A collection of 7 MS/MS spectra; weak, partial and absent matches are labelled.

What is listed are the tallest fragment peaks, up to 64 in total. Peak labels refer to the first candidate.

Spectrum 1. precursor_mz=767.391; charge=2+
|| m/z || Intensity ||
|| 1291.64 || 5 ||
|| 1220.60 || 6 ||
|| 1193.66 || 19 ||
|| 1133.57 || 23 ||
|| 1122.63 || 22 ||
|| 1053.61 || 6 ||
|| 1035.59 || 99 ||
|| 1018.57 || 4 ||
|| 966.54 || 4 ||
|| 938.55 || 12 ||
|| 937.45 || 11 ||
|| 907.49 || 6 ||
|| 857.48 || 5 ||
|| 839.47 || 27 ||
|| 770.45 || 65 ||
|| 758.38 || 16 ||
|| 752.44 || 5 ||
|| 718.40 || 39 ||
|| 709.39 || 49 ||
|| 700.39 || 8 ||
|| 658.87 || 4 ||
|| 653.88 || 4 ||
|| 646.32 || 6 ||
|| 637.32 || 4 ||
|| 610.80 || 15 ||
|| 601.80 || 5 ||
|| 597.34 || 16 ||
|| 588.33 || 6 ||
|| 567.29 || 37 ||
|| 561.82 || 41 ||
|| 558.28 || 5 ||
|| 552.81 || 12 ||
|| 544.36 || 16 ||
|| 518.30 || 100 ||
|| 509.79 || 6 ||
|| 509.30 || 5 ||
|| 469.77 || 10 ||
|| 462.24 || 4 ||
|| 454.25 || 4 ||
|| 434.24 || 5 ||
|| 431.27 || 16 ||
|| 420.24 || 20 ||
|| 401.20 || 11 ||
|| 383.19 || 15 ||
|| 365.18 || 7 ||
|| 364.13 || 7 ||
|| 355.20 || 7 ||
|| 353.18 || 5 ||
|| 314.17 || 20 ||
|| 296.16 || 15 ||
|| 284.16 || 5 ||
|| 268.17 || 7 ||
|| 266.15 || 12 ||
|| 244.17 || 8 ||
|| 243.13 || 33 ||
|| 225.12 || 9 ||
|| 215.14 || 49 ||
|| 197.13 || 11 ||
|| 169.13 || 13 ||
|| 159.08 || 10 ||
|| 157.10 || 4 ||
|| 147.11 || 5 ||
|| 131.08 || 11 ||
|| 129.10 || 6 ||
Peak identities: 147.11 y1+ +K; 431.27 y3+ +RQ; 544.36 y4+ +L; 770.45 y6+ +PE; 937.45 y7+ +S(ph); 1133.57 y9+ +PV; 567.29 y9++; 1220.60 y10+ +S; 610.80 y10++; 1291.64 y11+ +A; 646.32 y11++; 243.13 b2+ +EL; 314.17 b3+ +A; 401.20 b4+ +S; 129.10 y1-H2O+; 752.44 y6-H2O+; 839.47 y7-H3PO4+; 420.24 y7-H3PO4++; 938.55 y8-H3PO4+; 469.77 y8-H3PO4++; 1035.59 y9-H3PO4+; 518.30 y9-H3PO4++; 558.28 y9-H2O++; 1122.63 y10-H3PO4+; 561.82 y10-H3PO4++; 601.80 y10-H2O++; 1193.66 y11-H3PO4+; 637.32 y11-H2O++; 653.88 y12-H3PO4++; 225.12 b2-H2O+; 296.16 b3-H2O+; 383.19 b4-H2O+; 215.14 a2+; 718.40 p-H3PO4++; 758.38 p-H2O++; 131.08 int(AS-CO); 159.08 int(AS); 169.13 int(PV-CO); 197.13 int(PV); 266.15 int(SPV-H2O); 284.16 int(SPV); 355.20 int(ASPV); 364.13 int(PVS(ph))
Leading candidate: ELASPVS(ph)PELRQK
Chance of being right: 0.99
Alternatives: n/a
Calculated mass: 1532.7600 Da
Order taken from the database: E1-L2, P5-V6, P8-E9, R11-Q12

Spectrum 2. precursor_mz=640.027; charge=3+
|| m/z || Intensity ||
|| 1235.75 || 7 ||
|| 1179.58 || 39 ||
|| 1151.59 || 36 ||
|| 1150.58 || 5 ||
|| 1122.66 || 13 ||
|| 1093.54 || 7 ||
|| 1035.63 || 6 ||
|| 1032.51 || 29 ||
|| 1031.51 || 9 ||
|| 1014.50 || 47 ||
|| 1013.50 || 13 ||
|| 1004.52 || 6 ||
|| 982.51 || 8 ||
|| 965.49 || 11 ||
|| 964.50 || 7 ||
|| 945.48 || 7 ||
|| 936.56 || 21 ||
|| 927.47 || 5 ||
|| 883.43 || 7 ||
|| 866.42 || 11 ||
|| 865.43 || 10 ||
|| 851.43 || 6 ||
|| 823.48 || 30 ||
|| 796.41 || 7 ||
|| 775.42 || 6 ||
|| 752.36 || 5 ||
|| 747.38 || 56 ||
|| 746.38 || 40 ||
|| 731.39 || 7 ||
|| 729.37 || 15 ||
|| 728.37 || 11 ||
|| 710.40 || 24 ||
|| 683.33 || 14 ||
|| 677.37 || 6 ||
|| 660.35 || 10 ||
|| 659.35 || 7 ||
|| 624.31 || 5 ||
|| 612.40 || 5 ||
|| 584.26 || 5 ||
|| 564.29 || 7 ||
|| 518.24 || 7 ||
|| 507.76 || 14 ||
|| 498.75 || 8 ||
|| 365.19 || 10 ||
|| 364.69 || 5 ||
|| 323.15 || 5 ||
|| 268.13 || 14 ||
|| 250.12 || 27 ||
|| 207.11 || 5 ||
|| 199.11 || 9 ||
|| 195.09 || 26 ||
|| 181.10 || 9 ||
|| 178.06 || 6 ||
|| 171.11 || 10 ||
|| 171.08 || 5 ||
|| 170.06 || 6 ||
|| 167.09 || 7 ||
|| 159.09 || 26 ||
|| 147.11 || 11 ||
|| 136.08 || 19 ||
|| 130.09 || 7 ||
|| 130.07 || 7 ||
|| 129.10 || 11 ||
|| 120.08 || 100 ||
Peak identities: 147.11 y1+ +K; 710.40 y6+; 823.48 y7+ +L; 936.56 y8+ +I; 1035.63 y9+ +V; 1122.66 y10+ +S; 1235.75 y11+ +L; 195.09 b2+ +GH; 323.15 b3+ +Q; 584.26 b6+ +GFG; 683.33 b7+ +V; 796.41 b8+ +L; 883.43 b9+ +S; 982.51 b10+ +V; 129.10 y1-H2O+; 130.09 y1-NH3+; 865.43 b9-H2O+; 866.42 b9-NH3+; 964.50 b10-H2O+; 965.49 b10-NH3+; 167.09 a2+; 120.08 imm. F
Leading candidate: GHQGFGVLSVILANH(cam)AIK
Chance of being right: 0.70
Alternatives: something unlisted 0.30

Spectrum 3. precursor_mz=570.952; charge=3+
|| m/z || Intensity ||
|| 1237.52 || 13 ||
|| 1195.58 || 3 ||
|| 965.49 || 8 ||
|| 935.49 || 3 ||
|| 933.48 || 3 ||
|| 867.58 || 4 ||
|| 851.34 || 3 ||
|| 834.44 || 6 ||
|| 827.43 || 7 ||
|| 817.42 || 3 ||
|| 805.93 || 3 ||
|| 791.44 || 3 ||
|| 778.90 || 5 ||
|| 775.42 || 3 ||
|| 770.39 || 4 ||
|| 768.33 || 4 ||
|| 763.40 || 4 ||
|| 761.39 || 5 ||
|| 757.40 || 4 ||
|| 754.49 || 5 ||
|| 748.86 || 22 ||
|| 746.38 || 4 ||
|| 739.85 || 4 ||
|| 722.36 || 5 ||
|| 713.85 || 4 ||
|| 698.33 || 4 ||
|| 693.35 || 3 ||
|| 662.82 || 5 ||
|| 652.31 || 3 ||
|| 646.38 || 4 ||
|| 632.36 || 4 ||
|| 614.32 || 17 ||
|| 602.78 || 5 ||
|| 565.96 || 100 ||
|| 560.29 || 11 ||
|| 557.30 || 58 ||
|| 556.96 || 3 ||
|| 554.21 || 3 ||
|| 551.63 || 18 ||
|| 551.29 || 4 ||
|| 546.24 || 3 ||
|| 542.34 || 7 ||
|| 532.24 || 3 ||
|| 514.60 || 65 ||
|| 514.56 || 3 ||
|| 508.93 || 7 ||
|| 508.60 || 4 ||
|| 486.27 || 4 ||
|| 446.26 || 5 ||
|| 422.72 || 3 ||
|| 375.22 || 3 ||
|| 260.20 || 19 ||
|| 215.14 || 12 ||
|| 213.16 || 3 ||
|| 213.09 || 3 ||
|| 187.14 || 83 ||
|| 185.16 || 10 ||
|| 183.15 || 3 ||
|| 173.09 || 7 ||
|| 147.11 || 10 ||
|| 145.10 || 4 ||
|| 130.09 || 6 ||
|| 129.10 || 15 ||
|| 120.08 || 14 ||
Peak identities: 147.11 y1+ +K; 260.20 y2+ +L; 375.22 y3+ +D; 446.26 y4+ +A; 646.38 y6+ +TV; 775.42 y7+ +E; 1195.58 y11+; 662.82 y12++ +E; 698.33 y13++ +A; 748.86 y14++ +T; 215.14 b2+ +TI; 768.33 b7+; 129.10 y1-H2O+; 130.09 y1-NH3+; 757.40 y7-H2O+; 739.85 y14-H2O++; 187.14 a2+
Leading candidate: TITAETEPAETVADLK, carrying a sodium ion in place of a proton (+21.982 Da) at an undetermined site
Chance of being right: 0.90
Alternatives: n/a

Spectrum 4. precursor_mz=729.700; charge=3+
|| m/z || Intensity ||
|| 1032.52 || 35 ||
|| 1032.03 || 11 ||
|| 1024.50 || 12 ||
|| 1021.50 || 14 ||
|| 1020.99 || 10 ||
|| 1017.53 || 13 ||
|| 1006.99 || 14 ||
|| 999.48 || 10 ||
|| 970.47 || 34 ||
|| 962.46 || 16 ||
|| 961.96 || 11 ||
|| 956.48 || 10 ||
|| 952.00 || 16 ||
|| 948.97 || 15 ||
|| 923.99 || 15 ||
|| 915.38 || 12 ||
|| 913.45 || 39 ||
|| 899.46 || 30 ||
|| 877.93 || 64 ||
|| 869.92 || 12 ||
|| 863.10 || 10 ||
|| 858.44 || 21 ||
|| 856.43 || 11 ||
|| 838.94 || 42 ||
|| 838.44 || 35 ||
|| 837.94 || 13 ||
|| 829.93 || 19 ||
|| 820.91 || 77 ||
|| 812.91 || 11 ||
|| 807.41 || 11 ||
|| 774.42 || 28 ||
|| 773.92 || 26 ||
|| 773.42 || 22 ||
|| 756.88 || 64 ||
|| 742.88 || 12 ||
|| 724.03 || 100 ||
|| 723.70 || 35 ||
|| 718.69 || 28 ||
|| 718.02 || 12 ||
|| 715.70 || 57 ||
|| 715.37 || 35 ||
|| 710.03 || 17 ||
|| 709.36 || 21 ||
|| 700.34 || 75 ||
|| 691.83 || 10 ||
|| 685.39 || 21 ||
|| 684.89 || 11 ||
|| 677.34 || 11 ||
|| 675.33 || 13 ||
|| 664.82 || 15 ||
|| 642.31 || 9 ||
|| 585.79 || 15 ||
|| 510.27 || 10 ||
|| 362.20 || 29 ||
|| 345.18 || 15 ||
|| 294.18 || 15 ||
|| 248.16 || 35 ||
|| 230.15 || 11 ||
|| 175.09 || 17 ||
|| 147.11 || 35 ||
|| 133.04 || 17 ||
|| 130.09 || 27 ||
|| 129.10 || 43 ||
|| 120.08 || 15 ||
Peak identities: 147.11 y1+ +K; 248.16 y2+ +T; 362.20 y3+ +N; 1017.53 y10+; 585.79 b9++; 664.82 b11++ +SA; 700.34 b12++ +A; 756.88 b13++ +L; 820.91 b14++ +Q; 877.93 b15++ +N; 913.45 b16++ +A; 970.47 b17++ +N; 1020.99 b18++ +T; 130.09 y1-NH3+; 230.15 y2-H2O+; 345.18 y3-NH3+; 1006.99 y18-H2O++; 1024.50 b8-NH3+; 691.83 b12-NH3++; 961.96 b17-NH3++; 129.10 a1+; 723.70 p-H2O+++; 724.03 p-NH3+++; 962.46 b17-NH3++ iso1; 1021.50 b18++ iso1
Leading candidate: (carb)-LARGREEWESAALQNANTK
Chance of being right: 0.30
Alternatives: something unlisted 0.70

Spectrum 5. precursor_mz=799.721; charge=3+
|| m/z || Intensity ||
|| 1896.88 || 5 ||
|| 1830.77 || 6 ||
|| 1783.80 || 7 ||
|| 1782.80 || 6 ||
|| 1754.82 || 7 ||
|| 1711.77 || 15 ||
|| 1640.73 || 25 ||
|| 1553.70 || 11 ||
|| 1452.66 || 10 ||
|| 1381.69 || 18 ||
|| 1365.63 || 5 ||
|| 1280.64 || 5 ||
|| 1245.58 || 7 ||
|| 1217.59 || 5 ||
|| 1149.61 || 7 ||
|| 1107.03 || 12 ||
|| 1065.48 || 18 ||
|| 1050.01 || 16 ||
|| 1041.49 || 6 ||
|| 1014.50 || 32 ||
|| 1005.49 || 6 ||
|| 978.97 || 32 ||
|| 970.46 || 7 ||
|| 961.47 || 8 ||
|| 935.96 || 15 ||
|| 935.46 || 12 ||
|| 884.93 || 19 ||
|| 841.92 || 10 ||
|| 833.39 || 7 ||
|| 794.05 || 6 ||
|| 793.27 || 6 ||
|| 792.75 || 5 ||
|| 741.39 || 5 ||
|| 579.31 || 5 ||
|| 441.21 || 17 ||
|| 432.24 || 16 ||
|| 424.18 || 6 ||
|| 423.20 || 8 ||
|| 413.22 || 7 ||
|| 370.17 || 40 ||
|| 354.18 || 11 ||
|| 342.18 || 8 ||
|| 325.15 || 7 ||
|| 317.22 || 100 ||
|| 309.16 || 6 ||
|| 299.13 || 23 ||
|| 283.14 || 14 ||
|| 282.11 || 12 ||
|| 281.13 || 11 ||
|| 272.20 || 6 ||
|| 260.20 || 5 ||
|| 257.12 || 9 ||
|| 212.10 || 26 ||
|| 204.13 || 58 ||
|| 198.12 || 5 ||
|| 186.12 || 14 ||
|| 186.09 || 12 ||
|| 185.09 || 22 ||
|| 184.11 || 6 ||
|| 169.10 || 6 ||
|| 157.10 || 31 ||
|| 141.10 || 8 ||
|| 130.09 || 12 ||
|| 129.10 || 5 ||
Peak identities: 260.20 y2+ +IK; 432.24 y3+ +D(cam); 579.31 y4+ +F; 1280.64 y11+; 1381.69 y12+ +T; 884.93 y16++; 935.46 y17++ +T; 978.97 y18++ +S; 1014.50 y19++ +A; 1050.01 y20++ +A; 1107.03 y21++ +N; 185.09 b2+ +SP; 299.13 b3+ +N; 370.17 b4+ +A; 441.21 b5+ +A; 129.10 y1-H2O+; 130.09 y1-NH3+; 970.46 y18-NH3++; 1005.49 y19-H2O++; 281.13 b3-H2O+; 282.11 b3-NH3+; 423.20 b5-H2O+; 424.18 b5-NH3+; 157.10 a2+; 342.18 a4+; 413.22 a5+; 794.05 p-NH3+++; 184.11 int(PN-CO); 186.09 int(NA); 212.10 int(PN); 257.12 int(NAA); 283.14 int(PNA); 354.18 int(PNAA); 935.96 y17++ iso1
Leading candidate: SPNAASTSSNVTMTRGAANFD(cam)IK
Chance of being right: 0.40
Alternatives: SPNAASTSSNVTMTRGAANFDIK(cam) 0.30; something unlisted 0.30
The peaks do not settle the modification site.

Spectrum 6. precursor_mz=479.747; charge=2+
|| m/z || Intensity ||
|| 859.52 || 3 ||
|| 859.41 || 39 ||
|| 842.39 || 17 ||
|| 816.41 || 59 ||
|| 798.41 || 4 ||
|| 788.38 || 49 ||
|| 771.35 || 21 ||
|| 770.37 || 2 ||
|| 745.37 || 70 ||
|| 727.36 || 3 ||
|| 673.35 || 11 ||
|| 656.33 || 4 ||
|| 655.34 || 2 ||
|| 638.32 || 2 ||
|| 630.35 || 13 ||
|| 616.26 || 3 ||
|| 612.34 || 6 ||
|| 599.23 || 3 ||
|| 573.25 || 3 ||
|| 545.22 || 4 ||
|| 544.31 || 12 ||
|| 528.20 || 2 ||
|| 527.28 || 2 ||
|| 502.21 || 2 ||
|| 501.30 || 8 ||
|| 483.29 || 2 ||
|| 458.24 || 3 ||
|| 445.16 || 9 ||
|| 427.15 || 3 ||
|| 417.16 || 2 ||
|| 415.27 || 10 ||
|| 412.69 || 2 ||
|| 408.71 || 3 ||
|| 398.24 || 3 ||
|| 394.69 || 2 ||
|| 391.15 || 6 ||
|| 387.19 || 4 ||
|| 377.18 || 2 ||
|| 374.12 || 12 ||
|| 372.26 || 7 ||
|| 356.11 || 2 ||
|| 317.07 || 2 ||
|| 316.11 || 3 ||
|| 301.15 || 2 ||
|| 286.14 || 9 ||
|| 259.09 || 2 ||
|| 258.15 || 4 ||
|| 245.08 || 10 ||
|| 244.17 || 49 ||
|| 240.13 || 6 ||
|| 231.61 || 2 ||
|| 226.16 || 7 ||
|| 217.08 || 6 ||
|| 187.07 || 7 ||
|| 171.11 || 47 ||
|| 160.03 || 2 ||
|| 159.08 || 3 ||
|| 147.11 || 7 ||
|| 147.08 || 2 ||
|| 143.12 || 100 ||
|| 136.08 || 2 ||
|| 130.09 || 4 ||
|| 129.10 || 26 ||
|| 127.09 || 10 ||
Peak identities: 147.11 y1+ +K; 244.17 y2+ +P; 415.27 y3+ +K(carb); 544.31 y4+ +E; 673.35 y5+ +E; 788.38 y6+ +D; 394.69 y6++; 859.41 y7+ +A; 171.11 b2+ +VA; 286.14 b3+ +D; 129.10 y1-H2O+; 130.09 y1-NH3+; 226.16 y2-H2O+; 398.24 y3-NH3+; 527.28 y4-NH3+; 655.34 y5-H2O+; 656.33 y5-NH3+; 770.37 y6-H2O+; 771.35 y6-NH3+; 842.39 y7-NH3+; 143.12 a2+; 258.15 a3+; 159.08 int(AD-CO); 187.07 int(AD); 217.08 int(DE-CO); 245.08 int(DE); 259.09 int(EE); 301.15 int(EK(carb)); 316.11 int(ADE); 356.11 int(DEE-H2O); 374.12 int(DEE); 445.16 int(ADEE); 545.22 int(DEEK(carb))
Leading candidate: VADEEK(carb)PK
Chance of being right: 0.90
Alternatives: n/a
Calculated mass: 957.4767 Da
Order taken from the database: none

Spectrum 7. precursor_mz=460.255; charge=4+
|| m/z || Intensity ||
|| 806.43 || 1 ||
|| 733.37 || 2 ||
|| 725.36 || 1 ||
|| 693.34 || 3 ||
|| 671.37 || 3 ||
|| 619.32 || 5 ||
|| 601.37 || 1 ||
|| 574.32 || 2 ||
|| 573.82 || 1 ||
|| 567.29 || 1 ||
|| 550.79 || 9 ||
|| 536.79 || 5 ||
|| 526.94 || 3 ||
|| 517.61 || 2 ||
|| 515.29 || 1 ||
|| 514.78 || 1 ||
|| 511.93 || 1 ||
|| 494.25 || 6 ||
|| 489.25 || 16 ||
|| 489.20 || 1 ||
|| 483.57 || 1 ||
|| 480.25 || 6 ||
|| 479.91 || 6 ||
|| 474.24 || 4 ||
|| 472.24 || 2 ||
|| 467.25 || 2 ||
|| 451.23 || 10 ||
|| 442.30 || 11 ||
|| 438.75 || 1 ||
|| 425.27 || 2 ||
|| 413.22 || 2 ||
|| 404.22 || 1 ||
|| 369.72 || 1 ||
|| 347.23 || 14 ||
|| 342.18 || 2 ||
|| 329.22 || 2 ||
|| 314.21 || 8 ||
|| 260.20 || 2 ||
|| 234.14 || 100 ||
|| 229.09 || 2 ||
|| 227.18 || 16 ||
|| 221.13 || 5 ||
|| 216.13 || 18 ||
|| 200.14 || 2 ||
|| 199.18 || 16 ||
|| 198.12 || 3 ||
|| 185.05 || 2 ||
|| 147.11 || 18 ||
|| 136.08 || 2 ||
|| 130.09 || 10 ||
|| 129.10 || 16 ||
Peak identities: 147.11 y1+ +K; 260.20 y2+ +L; 601.37 y5+ +NNL; 369.72 y6++ +H; 494.25 b8++; 550.79 b9++ +L; 619.32 b10++ +H; 451.23 b11+++ +N; 733.37 b12++ +N; 489.25 b12+++; 526.94 b13+++ +L; 129.10 y1-H2O+; 130.09 y1-NH3+; 342.18 int(NNL)
Leading candidate: (carb)-VNRRESTTLHNNLLK
Chance of being right: 0.55
Alternatives: something unlisted 0.45

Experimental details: The enzyme used for digestion was trypsin. Fragmentation: HCD; instrument: Orbitrap Exploris 480.